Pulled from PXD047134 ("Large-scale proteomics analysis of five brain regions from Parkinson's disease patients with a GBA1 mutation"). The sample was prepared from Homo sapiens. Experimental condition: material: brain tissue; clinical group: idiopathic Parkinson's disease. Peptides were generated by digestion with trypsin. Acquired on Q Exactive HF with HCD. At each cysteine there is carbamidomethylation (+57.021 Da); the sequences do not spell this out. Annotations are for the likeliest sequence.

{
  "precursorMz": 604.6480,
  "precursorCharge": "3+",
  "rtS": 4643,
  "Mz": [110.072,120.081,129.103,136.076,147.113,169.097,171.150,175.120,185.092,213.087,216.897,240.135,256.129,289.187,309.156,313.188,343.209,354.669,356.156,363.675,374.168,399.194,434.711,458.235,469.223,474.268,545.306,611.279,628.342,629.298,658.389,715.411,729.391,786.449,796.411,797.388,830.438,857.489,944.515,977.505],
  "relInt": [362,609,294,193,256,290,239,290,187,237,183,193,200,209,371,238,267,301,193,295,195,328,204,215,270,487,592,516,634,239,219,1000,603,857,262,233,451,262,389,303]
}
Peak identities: 147.113 = y1 +K; 289.187 = y3 +AA; 474.268 = y5 +GQ; 545.306 = y6 +A; 658.389 = y7 +L; 715.411 = y8 +G; 786.449 = y9 +A; 857.489 = y10 +A; 944.515 = y11 +S; 374.168 = b4; 797.388 = b9; 129.103 = y1-H2O; 356.156 = b4-H2O; 611.279 = b7-H2O; 169.097 = internal AP; 185.092 = internal SP; 240.135 = internal APA; 256.129 = internal SAP; 313.188 = internal AAGL
Top hit: QSSAPASPAASAAGLAGQAAK [0.99]
Modified residues: none
Chemical formula: C75H126N24O28
Monoisotopic mass: 1810.9173 Da
Error: +2.7 ppm
Bonds covered: 11 of 20
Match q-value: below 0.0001
Likely also present: ETFTTGLDAPR (2+, m/z 604.30): 175.120 = y1; 343.209 = y3; 458.235 = y4; 628.342 = y6; 729.391 = y7; 830.438 = y8; 977.505 = y9